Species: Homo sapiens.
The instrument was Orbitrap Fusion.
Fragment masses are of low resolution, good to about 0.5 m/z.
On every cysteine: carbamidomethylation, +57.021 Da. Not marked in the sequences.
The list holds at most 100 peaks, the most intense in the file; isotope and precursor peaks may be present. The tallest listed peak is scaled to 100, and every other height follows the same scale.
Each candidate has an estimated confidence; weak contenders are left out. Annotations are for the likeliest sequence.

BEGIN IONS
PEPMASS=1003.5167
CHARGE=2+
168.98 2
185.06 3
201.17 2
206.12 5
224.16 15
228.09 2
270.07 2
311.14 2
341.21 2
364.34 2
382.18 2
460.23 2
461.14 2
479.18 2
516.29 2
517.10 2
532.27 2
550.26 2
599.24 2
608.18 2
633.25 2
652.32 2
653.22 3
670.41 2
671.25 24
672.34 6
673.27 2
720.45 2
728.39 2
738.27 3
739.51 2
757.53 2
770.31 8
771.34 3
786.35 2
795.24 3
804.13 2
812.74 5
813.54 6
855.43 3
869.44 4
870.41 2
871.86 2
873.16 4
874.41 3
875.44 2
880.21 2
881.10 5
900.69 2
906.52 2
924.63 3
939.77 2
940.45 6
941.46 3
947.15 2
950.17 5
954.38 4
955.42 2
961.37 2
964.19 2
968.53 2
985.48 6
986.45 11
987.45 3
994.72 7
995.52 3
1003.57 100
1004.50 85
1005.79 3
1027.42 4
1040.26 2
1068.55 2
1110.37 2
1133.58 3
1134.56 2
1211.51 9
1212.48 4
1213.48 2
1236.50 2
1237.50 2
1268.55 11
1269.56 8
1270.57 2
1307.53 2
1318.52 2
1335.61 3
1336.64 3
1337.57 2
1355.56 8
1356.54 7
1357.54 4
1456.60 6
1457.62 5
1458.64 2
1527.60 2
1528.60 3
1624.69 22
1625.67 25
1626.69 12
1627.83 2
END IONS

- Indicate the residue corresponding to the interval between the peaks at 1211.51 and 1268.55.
  Delta = 57.04; match: glycine (G) (residue mass 57.02).

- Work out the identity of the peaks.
  y1 +R[Label:13C(6)15N(4)] 185.06
y4 +TSS 460.23
y6 +PN 671.25
y7 +V 770.31
y8 +V 869.44
y9 +A 940.45
y10 +S 1027.42
y12 +PS 1211.51
y13 +G 1268.55
y14 +S 1355.56
y15 +T 1456.60
y16 +A 1527.60
y17 +P 1624.69
y17++ 812.74
y18++ +K[Label:13C(6)15N(2)] 881.10
y19++ +S 924.63
b4 382.18
b5 +P 479.18
b6 +A 550.26
b8 +TS 738.27
b9 +G 795.24
b14 1236.50
b15 +V 1335.61
y3-H2O 341.21
y6-H2O 653.22
b3-H2O 228.09
b6-H2O 532.27
b7-H2O 633.25
b10-H2O 874.41
b11-H2O 961.37
b15-NH3 1318.52
b17-H2O 1528.60
precursor-H2O++ 994.72
y6 isotope 672.34
y7 isotope 771.34
y8 isotope 870.41
y9 isotope 941.46
y12 isotope 1212.48
y13 isotope 1269.56
b15 isotope 1336.64
y14 isotope 1356.54
y15 isotope 1457.62
y17 isotope 1625.67

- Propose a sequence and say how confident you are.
  ASSK[Label:13C(6)15N(2)]PATSGPSSAVVPNTSSR[Label:13C(6)15N(4)]
Confidence in the match: near certain, 99%

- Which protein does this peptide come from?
  Inositol hexakisphosphate and diphosphoinositol-pentakisphosphate kinase 2 (PPIP5K2, O43314), residues 1202 to 1222.

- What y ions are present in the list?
  y1, y4, y6, y7, y8, y9, y10, y12, y13, y14, y15, y16, y17, y18 and y19.

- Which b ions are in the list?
  b4, b5, b6, b8, b9, b14 and b15.